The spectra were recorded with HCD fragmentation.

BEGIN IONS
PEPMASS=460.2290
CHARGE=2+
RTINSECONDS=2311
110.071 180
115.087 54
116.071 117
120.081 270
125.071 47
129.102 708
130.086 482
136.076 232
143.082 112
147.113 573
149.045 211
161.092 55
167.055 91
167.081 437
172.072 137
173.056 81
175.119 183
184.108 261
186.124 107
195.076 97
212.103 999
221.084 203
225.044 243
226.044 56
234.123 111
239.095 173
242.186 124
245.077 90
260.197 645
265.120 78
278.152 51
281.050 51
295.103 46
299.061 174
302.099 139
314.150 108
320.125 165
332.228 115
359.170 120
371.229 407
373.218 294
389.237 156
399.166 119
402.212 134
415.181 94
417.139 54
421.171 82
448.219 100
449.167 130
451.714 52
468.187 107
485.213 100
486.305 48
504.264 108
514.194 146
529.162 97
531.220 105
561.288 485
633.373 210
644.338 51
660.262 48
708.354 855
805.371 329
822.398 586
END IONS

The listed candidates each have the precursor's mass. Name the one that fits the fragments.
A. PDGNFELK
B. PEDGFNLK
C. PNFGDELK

C; PNFGDELK.

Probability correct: 0.99
Annotated peaks:
212.103,b2
708.354,y6
129.102,y1-H2O
260.197,y2
822.398,y7
147.113,y1
561.288,y5
130.086,y1-NH3
371.229,y3-H2O
805.371,y7-NH3
120.081,imm(F)
184.108,a2
320.125,int. FGD
389.237,y3
514.194,b5-NH3
302.099,int. GDE
449.167,int. FGDE
242.186,y2-H2O
359.170,b3
399.166,b4-NH3
504.264,y4
531.220,b5
195.076,b2-NH3
415.181,int. GDEL
245.077,int. DE
173.056,int. GD
451.714,p-NH3²⁺
660.262,b6